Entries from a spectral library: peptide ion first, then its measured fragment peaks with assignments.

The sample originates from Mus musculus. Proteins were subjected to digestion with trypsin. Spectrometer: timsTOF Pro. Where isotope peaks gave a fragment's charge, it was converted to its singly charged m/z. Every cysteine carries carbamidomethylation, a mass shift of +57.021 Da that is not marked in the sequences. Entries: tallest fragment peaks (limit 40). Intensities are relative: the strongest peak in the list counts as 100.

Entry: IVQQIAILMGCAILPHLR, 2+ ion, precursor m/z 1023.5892
[2046.166, 100%] = prec
[522.313, 34%] = y4
[653.396, 25%] = b6
[766.479, 20%] = b7
[879.561, 16%] = b8
[1036.569, 15%] = y9
[1167.609, 13%] = y10
[635.398, 12%] = y5
[1280.693, 11%] = y11
[582.357, 11%] = b5
[1834.010, 10%] = y16
[469.276, 10%] = b4
[554.361, 7%] = a5
[819.520, 5%] = y7
[1078.623, 5%]
[565.337, 4%] = b5-NH3
[257.124, 4%] = int. QQ
[1010.605, 4%] = b9
[748.481, 4%] = y6
[1816.984, 4%] = y16-NH3
[738.487, 3%] = a7
[897.520, 3%]
[625.404, 3%] = a6
[637.363, 2%]
[1393.776, 2%] = y12
[1935.094, 2%]
[537.339, 2%]
[851.571, 2%] = a8
[749.450, 2%] = b7-NH3
[2030.131, 2%]
[341.216, 2%] = b3
[862.540, 2%] = b8-NH3
[554.329, 2%]
[344.185, 2%]
[1707.962, 2%]
[1028.905, 2%]
[667.413, 1%]
[853.492, 1%]
[697.392, 1%] = y12++
[628.410, 1%]
How sure: 0.99

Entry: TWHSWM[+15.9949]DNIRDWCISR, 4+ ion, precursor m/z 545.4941
[2001.936, 100%]
[1219.600, 84%] = y9
[721.343, 68%] = y5
[1343.601, 63%] = b10
[992.473, 59%] = y7
[535.264, 59%] = y4
[375.231, 50%] = y3
[742.338, 47%]
[1091.521, 43%]
[409.177, 40%]
[667.818, 39%] = y10++
[1057.494, 37%]
[539.016, 37%]
[1105.556, 36%] = y8
[564.256, 35%]
[701.821, 34%]
[936.904, 34%]
[1089.613, 33%]
[2063.883, 33%]
[574.641, 32%]
[504.249, 31%]
[2522.450, 31%]
[303.145, 31%]
[787.930, 29%]
[331.170, 29%]
[337.650, 29%]
[2789.239, 28%]
[2944.662, 27%]
[411.178, 27%] = int. WHS
[621.302, 26%]
[642.329, 26%]
[626.604, 25%]
[869.377, 25%] = y13-NH3++
[727.395, 25%]
[659.293, 25%] = y10-NH3++
[1115.544, 24%]
[260.147, 23%]
[808.413, 23%]
[324.145, 23%]
[552.700, 23%]
How sure: 0.99

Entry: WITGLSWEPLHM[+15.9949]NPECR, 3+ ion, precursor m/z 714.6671
[1842.824, 100%] = y15
[2141.989, 33%] = prec
[2124.962, 31%]
[1571.670, 23%] = y12
[1955.908, 13%] = y16
[2147.054, 12%]
[272.175, 11%] = a2
[1484.642, 11%] = y11
[1778.827, 11%] = y15-CH4SO
[1169.518, 10%] = y9
[871.390, 8%] = y14++
[716.391, 6%]
[300.170, 6%] = b2
[2179.073, 6%]
[1743.781, 6%]
[1425.648, 5%]
[1848.810, 4%]
[2106.940, 4%]
[2149.099, 4%]
[1684.754, 4%] = y13
[561.246, 4%] = y4
[703.970, 3%]
[1105.507, 3%]
[1920.798, 3%]
[1429.256, 3%]
[401.217, 3%] = b3
[586.266, 3%]
[1996.900, 3%]
[1283.562, 3%]
[871.903, 3%]
[704.700, 3%]
[707.367, 3%]
[1440.695, 3%]
[604.321, 2%]
[2158.132, 2%]
[723.049, 2%]
[1937.893, 2%] = y16-H2O
[2047.164, 2%]
[647.906, 2%]
[637.047, 2%]
How sure: 0.99